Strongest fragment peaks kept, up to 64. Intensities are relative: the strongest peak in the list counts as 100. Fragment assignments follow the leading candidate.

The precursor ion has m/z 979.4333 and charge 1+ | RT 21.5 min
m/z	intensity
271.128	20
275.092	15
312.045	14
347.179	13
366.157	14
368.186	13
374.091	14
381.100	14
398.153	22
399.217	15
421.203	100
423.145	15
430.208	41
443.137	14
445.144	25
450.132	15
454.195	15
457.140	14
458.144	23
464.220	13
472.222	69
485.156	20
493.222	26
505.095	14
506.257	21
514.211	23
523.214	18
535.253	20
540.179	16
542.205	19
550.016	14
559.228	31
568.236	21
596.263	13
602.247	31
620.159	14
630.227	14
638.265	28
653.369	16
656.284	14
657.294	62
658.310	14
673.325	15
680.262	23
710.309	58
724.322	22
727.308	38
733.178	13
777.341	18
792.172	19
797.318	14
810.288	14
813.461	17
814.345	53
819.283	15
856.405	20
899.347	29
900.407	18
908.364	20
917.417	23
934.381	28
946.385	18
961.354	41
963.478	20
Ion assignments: y4 (421.203); y5 (535.253); b5 (559.228); b6 (656.284); b7 (727.308); b8 (814.345); b5-NH3 (542.205); b6-H2O (638.265); b7-NH3 (710.309); b8-NH3 (797.318)
Peptide call: TEVDNPASF
Estimated probability: 0.99
Molecular formula: C42H62N10O17 | Precursor error: -3.5 ppm | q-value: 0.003 | Source protein: Protein O-mannosyl-transferase TMTC4 (TMTC4, Q5T4D3) | Observed mass: 978.426 Da

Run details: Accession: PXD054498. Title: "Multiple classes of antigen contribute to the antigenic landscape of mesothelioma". The sample is from Homo sapiens. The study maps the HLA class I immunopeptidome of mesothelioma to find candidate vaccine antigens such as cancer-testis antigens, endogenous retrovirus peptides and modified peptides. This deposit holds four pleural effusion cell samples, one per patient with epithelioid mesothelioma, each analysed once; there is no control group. Sample conditions: material: pleural effusion cells; clinical group: epithelioid malignant pleural mesothelioma; extract: HLA class I peptides (W6/32 immunoprecipitation). The spectra come from peptides that were not subjected to protease digestion. The instrument in this experiment was Bruker Daltonics timsTOF series.